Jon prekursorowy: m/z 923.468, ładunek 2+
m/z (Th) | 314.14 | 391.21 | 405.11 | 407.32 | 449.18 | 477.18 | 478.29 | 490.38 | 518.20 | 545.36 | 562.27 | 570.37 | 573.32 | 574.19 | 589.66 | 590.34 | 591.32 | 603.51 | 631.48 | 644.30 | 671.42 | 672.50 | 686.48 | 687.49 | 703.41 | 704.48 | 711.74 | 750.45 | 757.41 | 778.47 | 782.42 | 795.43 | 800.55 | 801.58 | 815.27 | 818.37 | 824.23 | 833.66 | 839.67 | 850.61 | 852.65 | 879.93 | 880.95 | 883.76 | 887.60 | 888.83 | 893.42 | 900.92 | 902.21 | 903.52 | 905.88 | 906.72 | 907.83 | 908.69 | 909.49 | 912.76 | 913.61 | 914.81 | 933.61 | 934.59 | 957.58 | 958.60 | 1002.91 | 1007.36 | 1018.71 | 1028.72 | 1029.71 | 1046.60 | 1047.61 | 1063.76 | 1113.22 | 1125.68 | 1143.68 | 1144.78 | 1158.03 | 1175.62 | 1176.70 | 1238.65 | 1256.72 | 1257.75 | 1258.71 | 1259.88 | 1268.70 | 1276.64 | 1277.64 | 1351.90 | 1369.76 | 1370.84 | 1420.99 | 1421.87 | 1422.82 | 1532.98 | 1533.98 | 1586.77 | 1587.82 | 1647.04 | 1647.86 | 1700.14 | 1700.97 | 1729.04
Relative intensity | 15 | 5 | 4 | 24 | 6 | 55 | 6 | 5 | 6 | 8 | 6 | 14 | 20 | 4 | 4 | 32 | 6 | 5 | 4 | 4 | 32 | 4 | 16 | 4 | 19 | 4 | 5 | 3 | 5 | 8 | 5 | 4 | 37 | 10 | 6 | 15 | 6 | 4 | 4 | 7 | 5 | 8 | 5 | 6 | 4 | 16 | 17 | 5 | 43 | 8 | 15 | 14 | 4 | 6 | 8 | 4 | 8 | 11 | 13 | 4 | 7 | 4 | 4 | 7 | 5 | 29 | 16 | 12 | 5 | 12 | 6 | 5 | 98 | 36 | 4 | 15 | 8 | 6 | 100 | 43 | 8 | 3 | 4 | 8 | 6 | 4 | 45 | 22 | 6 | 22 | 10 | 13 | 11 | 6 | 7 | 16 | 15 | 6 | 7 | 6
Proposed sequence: [Carbamidomethyl]-AANYLLDDIETYFLK (leaning, 70%)
Peak labels: 314.14 (b3+), 407.32 (y3+), 449.18 (a4+), 477.18 (b4+), 478.29 (b4+ isotope), 562.27 (a5+), 570.37 (y4+), 573.32 (b5-NH3+), 574.19 (b5-NH3+ isotope), 590.34 (b5+), 591.32 (b5+ isotope), 671.42 (y5+), 672.50 (y5+ isotope), 686.48 (b6-NH3+), 687.49 (b6-NH3+ isotope), 703.41 (b6+), 704.48 (b6+ isotope), 782.42 (y6-H2O+), 800.55 (y6+), 801.58 (y6+ isotope), 818.37 (b7+), 913.61 (y7+), 914.81 (p-H2O++), 933.61 (b8+), 934.59 (b8+ isotope), 1028.72 (y8+), 1029.71 (y8+ isotope), 1046.60 (b9+), 1047.61 (b9+ isotope), 1125.68 (y9-H2O+), 1143.68 (y9+), 1144.78 (y9+ isotope), 1175.62 (b10+), 1176.70 (b10+ isotope), 1238.65 (y10-H2O+), 1256.72 (y10+), 1257.75 (y10+ isotope), 1276.64 (b11+), 1277.64 (b11+ isotope), 1369.76 (y11+), 1370.84 (y11+ isotope), 1532.98 (y12+), 1533.98 (y12+ isotope), 1586.77 (b13+), 1587.82 (b13+ isotope), 1647.04 (y13+), 1647.86 (y13+ isotope), 1700.97 (y14-NH3+)

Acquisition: The material is from Bacillus subtilis subsp. subtilis str. 168. Conditions of this sample: strain: 168 trp+; material: cells; extract: Lys-C digest; method: LTQ Orbitrap Elite, CID. Ion dissociation was performed by CID. The fragment scans are low resolution (about ±0.5 m/z).